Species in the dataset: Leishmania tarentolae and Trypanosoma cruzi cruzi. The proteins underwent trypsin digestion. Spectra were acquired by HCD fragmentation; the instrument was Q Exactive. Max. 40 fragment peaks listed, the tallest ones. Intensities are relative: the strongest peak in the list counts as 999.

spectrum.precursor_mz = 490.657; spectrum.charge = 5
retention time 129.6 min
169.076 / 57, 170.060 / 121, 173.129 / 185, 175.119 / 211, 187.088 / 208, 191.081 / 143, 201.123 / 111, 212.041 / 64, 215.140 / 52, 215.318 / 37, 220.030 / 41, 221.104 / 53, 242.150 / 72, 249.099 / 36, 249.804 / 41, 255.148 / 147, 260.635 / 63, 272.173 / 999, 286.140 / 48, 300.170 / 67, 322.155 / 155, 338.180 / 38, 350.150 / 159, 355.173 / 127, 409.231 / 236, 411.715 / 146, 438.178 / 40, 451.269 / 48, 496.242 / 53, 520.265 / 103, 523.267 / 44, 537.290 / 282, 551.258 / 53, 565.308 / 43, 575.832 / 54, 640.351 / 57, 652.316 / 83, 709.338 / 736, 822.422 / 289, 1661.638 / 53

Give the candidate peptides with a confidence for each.
1. ISLHNKWGTLQYWLGDQHPR, 99%

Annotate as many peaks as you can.
173.129 a2
175.119 y1
201.123 b2
215.140 internal TL
242.150 internal LQ
255.148 y2-17
260.635 y4-17^2
272.173 y2
286.140 internal LGD
300.170 internal WL
322.155 internal YW-28
338.180 internal SLH
350.150 internal YW
355.173 y6^2
409.231 y3
411.715 y7^2
451.269 b4
496.242 y8-17^2
520.265 y4-17
537.290 y4
565.308 b5
652.316 y5
709.338 y6
822.422 y7